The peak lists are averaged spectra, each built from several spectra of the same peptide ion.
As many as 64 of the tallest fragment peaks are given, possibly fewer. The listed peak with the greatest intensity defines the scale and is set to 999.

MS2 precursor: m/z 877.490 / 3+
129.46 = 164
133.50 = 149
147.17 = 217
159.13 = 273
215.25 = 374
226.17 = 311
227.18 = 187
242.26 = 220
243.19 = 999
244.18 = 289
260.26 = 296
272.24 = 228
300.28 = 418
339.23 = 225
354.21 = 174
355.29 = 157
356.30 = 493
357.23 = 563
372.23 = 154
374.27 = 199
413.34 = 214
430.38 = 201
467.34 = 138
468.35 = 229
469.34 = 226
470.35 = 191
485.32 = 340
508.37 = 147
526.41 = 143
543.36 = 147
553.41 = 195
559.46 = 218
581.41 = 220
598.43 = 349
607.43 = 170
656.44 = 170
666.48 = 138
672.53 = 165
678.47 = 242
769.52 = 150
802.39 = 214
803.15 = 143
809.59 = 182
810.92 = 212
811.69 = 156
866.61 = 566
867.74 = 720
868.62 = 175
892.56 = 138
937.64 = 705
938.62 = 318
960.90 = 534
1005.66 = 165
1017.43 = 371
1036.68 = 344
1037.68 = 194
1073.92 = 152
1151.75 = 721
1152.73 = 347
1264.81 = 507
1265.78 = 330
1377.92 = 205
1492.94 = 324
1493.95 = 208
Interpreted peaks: 147.17 y1 +K; 260.26 y2 +I; 430.38 y4 +AV; 559.46 y5 +E; 672.53 y6 +I; 809.59 y7 +H; 866.61 y8 +G; 937.64 y9 +A; 1036.68 y10 +V; 1151.75 y11 +D; 1264.81 y12 +L; 1377.92 y13 +L; 1492.94 y14 +D; 810.92 y15(2+) +Q; 867.74 y16(2+) +L; 960.90 y17(2+) +W; 1017.43 y18(2+) +L; 678.47 y18(3+); 1073.92 y19(2+) +L; 243.19 b2 +LE; 357.23 b3 +N; 485.32 b4 +Q; 598.43 b5 +L; 356.30 b6(2+) +L; 242.26 y2-H2O; 413.34 y4-NH3; 339.23 b3-H2O; 467.34 b4-H2O; 468.35 b4-NH3; 581.41 b5-NH3; 215.25 a2; 159.13 immonium W; 938.62 y9 M+1; 1037.68 y10 M+1; 1152.73 y11 M+1; 1265.78 y12 M+1; 1493.95 y14 M+1
Likeliest peptide: LENQLLWLQDLLDVAGHIEAVIK
Probability correct: 0.99
Elemental formula: C121H196N30O35; Backbone bonds with an ion: 20 of 22; Residues the ladder does not order: L1-E2, A20-V21

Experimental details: Origin (species): Zea mays. Which fragmentation method? HCD. Fragment tolerance: 0.5 m/z.